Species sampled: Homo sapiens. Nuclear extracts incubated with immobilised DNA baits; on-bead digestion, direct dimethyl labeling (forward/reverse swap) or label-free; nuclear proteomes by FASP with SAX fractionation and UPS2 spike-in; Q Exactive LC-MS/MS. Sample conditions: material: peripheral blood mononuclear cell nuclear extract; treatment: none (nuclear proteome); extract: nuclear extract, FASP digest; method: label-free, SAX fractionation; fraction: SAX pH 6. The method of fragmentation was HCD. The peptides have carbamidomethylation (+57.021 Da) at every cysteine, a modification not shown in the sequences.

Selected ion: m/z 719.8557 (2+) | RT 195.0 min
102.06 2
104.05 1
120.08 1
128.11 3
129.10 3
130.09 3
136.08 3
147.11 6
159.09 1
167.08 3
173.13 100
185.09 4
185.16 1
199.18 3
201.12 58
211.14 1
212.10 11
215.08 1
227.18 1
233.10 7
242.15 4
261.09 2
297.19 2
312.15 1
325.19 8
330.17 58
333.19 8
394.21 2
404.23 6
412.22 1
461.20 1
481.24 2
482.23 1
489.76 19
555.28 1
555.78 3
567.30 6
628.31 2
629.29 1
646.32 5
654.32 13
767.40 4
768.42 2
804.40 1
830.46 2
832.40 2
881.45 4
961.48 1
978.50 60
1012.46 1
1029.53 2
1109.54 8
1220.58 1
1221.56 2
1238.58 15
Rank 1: SIEMPNISYAWK
Probability correct: 0.99
Modified residues: none
Formula: C66H99N15O19S
Mass error: +0.4 ppm
Share of listed intensity explained: 91%
From protein: Nucleolar RNA helicase 2 (DDX21, Q9NR30)
Species: Homo sapiens
Stretches of unproven order: S1-I2
Peak identities:
102.06	Imm-E
104.05	Imm-M
129.10	y1-H2O
130.09	y1-NH3
136.08	Imm-Y
147.11	y1
159.09	Imm-W
173.13	a2
201.12	b2
212.10	int PN
233.10	int EM-CO
261.09	int EM
312.15	b3-H2O
325.19	int PNI
330.17	b3
333.19	y2
404.23	y3
412.22	int PNIS
461.20	b4
481.24	y8-NH3(2+)
489.76	y8(2+)
555.28	y9(2+)
567.30	y4
646.32	int PNISYA
654.32	y5
767.40	y6
881.45	y7
961.48	y8-NH3
978.50	y8
1109.54	y9
1220.58	y10-H2O
1221.56	y10-NH3
1238.58	y10